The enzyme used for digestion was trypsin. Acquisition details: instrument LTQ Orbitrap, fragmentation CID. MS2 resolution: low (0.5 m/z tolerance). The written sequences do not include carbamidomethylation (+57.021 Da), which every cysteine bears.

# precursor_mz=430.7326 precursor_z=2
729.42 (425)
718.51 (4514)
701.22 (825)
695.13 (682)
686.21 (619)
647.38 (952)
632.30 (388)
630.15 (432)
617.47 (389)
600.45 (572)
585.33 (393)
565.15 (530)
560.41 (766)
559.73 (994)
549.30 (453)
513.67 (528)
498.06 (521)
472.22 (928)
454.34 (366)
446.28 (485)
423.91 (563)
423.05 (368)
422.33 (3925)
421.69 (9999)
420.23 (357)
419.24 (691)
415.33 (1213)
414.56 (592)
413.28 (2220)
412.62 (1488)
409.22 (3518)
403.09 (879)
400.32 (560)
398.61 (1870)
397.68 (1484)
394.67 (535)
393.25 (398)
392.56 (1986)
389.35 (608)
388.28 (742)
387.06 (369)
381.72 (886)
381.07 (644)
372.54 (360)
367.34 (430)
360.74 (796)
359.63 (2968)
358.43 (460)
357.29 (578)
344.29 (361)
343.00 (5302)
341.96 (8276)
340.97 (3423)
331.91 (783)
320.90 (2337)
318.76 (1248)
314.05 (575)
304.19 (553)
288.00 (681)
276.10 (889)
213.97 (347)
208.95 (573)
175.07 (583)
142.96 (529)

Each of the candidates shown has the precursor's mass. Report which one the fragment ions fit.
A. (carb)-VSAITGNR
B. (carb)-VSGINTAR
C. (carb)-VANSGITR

(C)

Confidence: probable, 90%
Fragment ions:
142.96 → b1
175.07 → y1
276.10 → y2
359.63 → y7++
415.33 → b4
421.69 → precursor-H2O++
446.28 → y4
472.22 → b5
585.33 → b6
647.38 → y6
718.51 → y7